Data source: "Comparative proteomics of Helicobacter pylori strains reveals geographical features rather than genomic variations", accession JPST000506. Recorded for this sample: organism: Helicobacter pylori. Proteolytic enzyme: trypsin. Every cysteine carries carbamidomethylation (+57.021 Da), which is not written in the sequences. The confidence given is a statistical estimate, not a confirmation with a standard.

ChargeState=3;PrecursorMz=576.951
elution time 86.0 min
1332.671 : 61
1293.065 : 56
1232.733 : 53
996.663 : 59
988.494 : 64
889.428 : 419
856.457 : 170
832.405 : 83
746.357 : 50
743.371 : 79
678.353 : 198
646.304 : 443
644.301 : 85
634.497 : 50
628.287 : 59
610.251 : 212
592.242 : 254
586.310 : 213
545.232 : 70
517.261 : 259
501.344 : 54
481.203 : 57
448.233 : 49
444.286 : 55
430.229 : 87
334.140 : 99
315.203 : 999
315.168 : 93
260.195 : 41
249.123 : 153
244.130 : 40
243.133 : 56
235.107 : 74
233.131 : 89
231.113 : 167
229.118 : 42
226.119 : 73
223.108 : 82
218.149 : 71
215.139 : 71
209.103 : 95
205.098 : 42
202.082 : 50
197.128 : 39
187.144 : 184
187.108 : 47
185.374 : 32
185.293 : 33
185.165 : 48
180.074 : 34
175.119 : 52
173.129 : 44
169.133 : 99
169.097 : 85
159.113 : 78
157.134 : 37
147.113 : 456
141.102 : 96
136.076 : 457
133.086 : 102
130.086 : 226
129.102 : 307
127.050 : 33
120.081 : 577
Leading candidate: EFSYTIVGSVESDPAK (99%)
Modifications: none
Protein match: Transcription elongation factor GreA (greA, P64275)
Location: 101-116
Neutral mass: 1727.831 Da
Order not shown by the fragments: E1-I6, S9-V10
Fragment assignments:
147.113: y1
218.149: y2
315.203: y3
430.229: y4
517.261: y5
646.304: y6
832.405: y8
889.428: y9
988.494: y10
129.102: y1-H2O
130.086: y1-NH3
628.287: y6-H2O
610.251: b5-H2O
249.123: a2
141.102: int(PA-CO)
159.113: int(SV-CO)
169.097: int(PA)
187.108: int(SV)
187.144: int(TI-CO)
197.128: int(TI-H2O)
215.139: int(TI)
226.119: int(VGS-H2O)
229.118: int(VE)
235.107: int(FS)
244.130: int(VGS)
120.081: F immonium
136.076: Y immonium